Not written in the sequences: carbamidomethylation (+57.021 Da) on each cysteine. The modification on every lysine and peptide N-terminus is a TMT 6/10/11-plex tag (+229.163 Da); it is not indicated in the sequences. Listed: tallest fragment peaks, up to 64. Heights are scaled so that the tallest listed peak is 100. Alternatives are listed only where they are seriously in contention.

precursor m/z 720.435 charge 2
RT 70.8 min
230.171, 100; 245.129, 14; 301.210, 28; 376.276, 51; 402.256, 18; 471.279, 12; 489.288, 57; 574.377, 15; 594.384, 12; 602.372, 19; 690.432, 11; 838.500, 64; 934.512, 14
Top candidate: ATSIPFFAK (confidence 99%)
Elemental formula: C64[13C]8H112N12[15N]2O16 | Monoisotopic mass: 1438.8590 Da | Bond coverage: 6 of 8 | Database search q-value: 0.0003 | Source protein: Dihydropyrimidine dehydrogenase [NADP(+)] (dpyd, Q6NYG8) | Residues: 701-709 | Species: Danio rerio | Order not shown by the fragments: P5-F6, F7-A8
Peak labels:
- y1 +K, 376.276
- y3 +FA, 594.384
- y5 +PF, 838.500
- b1 +A, 301.210
- b2 +T, 402.256
- b3 +S, 489.288
- b4 +I, 602.372
- b3-H2O, 471.279
- a4, 574.377
- int(PF), 245.129
- whole tag, 230.171

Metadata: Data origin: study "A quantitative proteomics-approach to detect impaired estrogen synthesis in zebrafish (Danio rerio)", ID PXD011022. This sample is of Danio rerio origin. Recorded for this sample: material: liver; time: 21 days exposure. The protease used was trypsin. Note that the instrument was Q Exactive.